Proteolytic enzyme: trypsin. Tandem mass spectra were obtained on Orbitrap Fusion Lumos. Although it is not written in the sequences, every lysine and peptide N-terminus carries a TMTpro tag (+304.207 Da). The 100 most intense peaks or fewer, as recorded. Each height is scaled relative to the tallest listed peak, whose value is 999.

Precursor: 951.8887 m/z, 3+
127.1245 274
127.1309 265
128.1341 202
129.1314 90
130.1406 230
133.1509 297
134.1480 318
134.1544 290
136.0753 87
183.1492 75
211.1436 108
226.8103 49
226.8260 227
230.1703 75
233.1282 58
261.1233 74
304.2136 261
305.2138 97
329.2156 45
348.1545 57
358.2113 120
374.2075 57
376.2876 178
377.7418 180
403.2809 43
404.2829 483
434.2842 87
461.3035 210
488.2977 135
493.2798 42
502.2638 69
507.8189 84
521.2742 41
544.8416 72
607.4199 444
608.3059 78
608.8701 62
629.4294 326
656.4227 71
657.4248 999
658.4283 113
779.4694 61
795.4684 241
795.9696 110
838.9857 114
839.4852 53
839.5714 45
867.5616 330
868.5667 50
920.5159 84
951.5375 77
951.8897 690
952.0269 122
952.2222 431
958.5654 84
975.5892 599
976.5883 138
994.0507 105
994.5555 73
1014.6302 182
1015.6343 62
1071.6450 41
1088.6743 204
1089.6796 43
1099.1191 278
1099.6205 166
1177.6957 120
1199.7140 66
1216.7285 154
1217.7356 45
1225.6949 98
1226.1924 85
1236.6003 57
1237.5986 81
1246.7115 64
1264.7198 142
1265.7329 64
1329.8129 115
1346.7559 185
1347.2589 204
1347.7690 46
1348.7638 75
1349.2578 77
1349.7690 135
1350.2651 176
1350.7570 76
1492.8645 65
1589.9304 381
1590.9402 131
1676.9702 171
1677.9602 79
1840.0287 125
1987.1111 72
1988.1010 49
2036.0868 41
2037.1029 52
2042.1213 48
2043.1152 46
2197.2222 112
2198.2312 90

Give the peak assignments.
657.4248 → b(4)
951.8897 → prec+++
975.5892 → y(6)
404.2829 → b(1)
607.4199 → y(2)
952.2222 → prec+++ M+1
1589.9304 → y(11)
867.5616 → b(6)
629.4294 → a(4)
134.1480 → tag reporter
133.1509 → tag reporter
134.1544 → tag reporter
1099.1191 → y(16)++
127.1245 → tag reporter
127.1309 → tag reporter
304.2136 → y(2)++
795.4684 → y(11)++
130.1406 → tag reporter
461.3035 → b(2)
1088.6743 → y(7)
128.1341 → tag reporter
1014.6302 → b(7)
376.2876 → a(1)
1676.9702 → y(12)
1099.6205 → y(16)++ M+1
1216.7285 → y(8)
1264.7198 → b(9)
976.5883 → y(6) M+1
488.2977 → y(6)++
1590.9402 → y(11) M+1
1840.0287 → y(13)
1177.6957 → b(8)
358.2113 → internal PIF
1329.8129 → y(9)
838.9857 → y(12)++
658.4283 → b(4) M+1
2197.2222 → y(16)
795.9696 → y(11)++ M+1
211.1436 → internal PI
994.0507 → y(14)++
1225.6949 → y(19)++
305.2138 → tag ion
2198.2312 → y(16) M+1
129.1314 → tag reporter
136.0753 → Imm-Y
1226.1924 → y(19)++ M+1
958.5654 → y(6)-NH3
920.5159 → y(13)++
1677.9602 → y(12) M+1
608.3059 → internal PIFYS
183.1492 → internal PI-CO
261.1233 → internal PY
994.5555 → y(14)++ M+1
1987.1111 → y(14)
544.8416 → y(7)++
502.2638 → internal PYLQ
1199.7140 → y(8)-NH3
1265.7329 → b(9) M+1
1246.7115 → b(9)-H2O
1015.6343 → b(7) M+1
608.8701 → y(8)++
779.4694 → y(4)
233.1282 → internal PY-CO
374.2075 → internal PYL
348.1545 → internal YSP
839.4852 → y(12)++ M+1
868.5667 → b(6) M+1
1988.1010 → y(14) M+1
839.5714 → a(6)
1217.7356 → y(8) M+1
1089.6796 → y(7) M+1
521.2742 → internal PIFY
1071.6450 → y(7)-NH3

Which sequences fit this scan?
VGPVPIFYSPYLQLPVGDKR
Match probability: 0.99
Could also be: none found

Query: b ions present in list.
b1, b2, b4, b6, b7, b8 and b9.